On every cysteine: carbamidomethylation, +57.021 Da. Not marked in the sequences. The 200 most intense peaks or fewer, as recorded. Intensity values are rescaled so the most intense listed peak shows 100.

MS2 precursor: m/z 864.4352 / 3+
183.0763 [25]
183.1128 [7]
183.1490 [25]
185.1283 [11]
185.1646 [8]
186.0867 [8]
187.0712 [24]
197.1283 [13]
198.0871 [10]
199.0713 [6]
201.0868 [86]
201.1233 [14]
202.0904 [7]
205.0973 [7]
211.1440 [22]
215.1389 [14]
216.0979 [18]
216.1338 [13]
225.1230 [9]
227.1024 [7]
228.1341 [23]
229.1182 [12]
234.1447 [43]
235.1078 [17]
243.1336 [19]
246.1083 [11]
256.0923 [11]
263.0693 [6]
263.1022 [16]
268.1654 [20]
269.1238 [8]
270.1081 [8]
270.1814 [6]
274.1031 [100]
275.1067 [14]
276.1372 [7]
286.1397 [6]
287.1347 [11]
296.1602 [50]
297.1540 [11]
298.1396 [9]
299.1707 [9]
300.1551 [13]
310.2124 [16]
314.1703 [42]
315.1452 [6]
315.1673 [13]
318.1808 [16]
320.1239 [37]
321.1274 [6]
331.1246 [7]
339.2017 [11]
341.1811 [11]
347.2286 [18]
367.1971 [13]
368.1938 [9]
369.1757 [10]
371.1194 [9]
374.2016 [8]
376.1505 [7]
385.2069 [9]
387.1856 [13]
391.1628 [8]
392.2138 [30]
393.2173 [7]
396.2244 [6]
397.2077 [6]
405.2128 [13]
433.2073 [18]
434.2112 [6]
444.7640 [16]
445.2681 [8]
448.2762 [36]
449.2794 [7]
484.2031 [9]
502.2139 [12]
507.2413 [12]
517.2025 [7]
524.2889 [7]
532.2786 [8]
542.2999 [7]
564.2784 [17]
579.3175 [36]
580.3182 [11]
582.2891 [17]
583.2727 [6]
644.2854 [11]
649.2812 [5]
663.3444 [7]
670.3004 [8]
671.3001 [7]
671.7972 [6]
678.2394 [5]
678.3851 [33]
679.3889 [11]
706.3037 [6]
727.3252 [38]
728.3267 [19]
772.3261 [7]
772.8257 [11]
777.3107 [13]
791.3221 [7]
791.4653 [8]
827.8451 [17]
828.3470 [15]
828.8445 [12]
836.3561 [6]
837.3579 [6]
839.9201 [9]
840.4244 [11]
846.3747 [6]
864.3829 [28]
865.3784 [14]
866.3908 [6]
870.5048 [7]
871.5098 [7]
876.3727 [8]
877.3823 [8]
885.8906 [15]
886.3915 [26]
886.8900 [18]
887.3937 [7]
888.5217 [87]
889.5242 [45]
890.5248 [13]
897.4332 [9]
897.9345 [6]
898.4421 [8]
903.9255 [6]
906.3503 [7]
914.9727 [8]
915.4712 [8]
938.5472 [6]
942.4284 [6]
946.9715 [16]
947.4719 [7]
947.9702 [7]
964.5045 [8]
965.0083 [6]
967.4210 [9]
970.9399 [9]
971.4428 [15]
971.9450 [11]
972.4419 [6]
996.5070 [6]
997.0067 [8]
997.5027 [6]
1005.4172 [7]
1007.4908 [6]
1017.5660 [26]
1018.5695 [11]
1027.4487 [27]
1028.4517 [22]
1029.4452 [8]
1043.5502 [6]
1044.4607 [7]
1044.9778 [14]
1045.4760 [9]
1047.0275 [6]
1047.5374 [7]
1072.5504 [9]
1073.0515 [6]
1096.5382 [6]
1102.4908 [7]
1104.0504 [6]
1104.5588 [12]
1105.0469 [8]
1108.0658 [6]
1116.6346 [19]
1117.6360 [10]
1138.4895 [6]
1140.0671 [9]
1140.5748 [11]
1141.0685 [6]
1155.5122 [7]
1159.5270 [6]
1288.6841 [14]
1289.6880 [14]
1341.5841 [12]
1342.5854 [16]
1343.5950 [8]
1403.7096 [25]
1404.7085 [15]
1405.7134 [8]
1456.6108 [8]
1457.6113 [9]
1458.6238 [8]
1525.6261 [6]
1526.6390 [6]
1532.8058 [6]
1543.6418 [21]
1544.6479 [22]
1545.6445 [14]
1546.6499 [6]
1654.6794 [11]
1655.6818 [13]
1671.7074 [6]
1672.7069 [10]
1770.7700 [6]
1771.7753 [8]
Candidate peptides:
1) EALANTVVDM(+15.99)KDGDVEPIVMTLSK - firm, 99%
Modified residues: oxidation on M10
Formula: C110H187N27O40S2
Calculated monoisotopic mass: 2590.2870 Da
Precursor error: -1.2 ppm
Matched intensity: 39%
Neutral mass: 2590.284 Da
Residues whose order the peaks leave open: E1-A2, M10-K11, G13-D14, S23-K24
Interpreted peaks: 183.0763 -> b2-H2O | 201.0868 -> b2 | 202.0904 -> b2 iso1 | 216.1338 -> y2-H2O | 234.1447 -> y2 | 269.1238 -> internal ANT-H2O | 287.1347 -> internal ANT | 296.1602 -> b3-H2O | 297.1540 -> internal NTV-H2O | 299.1707 -> internal LAN | 310.2124 -> internal PIV | 314.1703 -> b3 | 315.1673 -> internal NTV | 347.2286 -> y3 | 367.1971 -> b4-H2O | 385.2069 -> b4 | 391.1628 -> internal DM(+15.99)K | 444.7640 -> y8^2 | 445.2681 -> y8^2 iso1 | 448.2762 -> y4 | 449.2794 -> y4 iso1 | 542.2999 -> internal PIVMT | 579.3175 -> y5 | 580.3182 -> y5 iso1 | 582.2891 -> b6-H2O | 583.2727 -> b6-NH3 | 678.3851 -> y6 | 679.3889 -> y6 iso1 | 791.4653 -> y7 | 839.9201 -> y15^2 | 840.4244 -> y15^2 iso1 | 870.5048 -> y8-H2O | 871.5098 -> y8-H2O iso1 | 888.5217 -> y8 | 889.5242 -> y8 iso1 | 890.5248 -> y8 iso2 | 897.4332 -> y16^2 | 897.9345 -> y16^2 iso1 | 898.4421 -> y16^2 iso2 | 914.9727 -> y17-CH4SO^2 | 915.4712 -> y17-CH4SO^2 iso1 | 946.9715 -> y17^2 | 947.4719 -> y17^2 iso1 | 947.9702 -> y17^2 iso2 | 964.5045 -> y18-CH4SO^2 | 965.0083 -> y18-CH4SO^2 iso1 | 996.5070 -> y18^2 | 997.0067 -> y18^2 iso1 | 997.5027 -> y18^2 iso2 | 1017.5660 -> y9 | 1018.5695 -> y9 iso1 | 1047.0275 -> y19^2 | 1047.5374 -> y19^2 iso1 | 1104.0504 -> y20^2 | 1104.5588 -> y20^2 iso1 | 1116.6346 -> y10 | 1117.6360 -> y10 iso1 | 1288.6841 -> y12 | 1289.6880 -> y12 iso1 | 1403.7096 -> y13 | 1404.7085 -> y13 iso1 | 1405.7134 -> y13 iso2

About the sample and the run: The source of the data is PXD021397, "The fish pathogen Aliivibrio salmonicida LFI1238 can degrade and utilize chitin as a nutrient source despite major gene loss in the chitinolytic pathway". Source organism: Aliivibrio salmonicida LFI1238. Sample conditions: strain: LFI1238; medium: minimal medium with 1% beta-chitin as sole carbon source; time: mid-exponential phase. The sample was digested using trypsin. Instrument used: Q Exactive. Fragmentation used: HCD.